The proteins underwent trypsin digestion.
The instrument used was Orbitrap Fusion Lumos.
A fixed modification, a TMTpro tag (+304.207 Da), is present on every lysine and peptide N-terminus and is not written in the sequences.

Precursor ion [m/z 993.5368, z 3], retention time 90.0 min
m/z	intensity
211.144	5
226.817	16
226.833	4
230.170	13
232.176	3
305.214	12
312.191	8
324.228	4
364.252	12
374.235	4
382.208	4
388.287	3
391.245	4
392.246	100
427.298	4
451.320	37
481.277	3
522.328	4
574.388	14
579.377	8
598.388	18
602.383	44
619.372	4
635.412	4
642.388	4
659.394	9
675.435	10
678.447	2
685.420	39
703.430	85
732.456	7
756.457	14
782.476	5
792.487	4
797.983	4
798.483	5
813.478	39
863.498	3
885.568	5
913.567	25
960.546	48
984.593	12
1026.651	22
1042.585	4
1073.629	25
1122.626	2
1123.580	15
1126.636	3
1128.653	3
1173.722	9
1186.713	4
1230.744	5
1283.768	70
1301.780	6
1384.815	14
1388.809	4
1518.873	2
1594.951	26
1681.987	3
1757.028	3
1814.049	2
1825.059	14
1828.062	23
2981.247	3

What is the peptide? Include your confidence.
1. SINLMEMPGLNVGYLSYNVQK - secure, 99%

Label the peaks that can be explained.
{"y1": 451.320, "y2": 579.377, "y3": 678.447, "y4": 792.487, "y6": 1042.585, "b1": 392.246, "b3": 619.372, "b4": 732.456, "b5": 863.498, "b7": 1123.580, "a1": 364.252, "PGLN internal": 382.208, "PGLNV internal": 481.277, "tag ion": 305.214}
Further peaks fit a co-eluting peptide: SPLTPIIFGASFK/2 at m/z 993.60, with y2 598.388, b3 602.383, y3 685.420, b4 703.430, y4 756.457, y5 813.478, b6 913.567, y6 960.546, b7 1026.651, y7 1073.629, b8 1173.722, y8 1186.713, b9 1230.744, y9 1283.768, b10 1301.780, y10 1384.815, b11 1388.809, y12 1594.951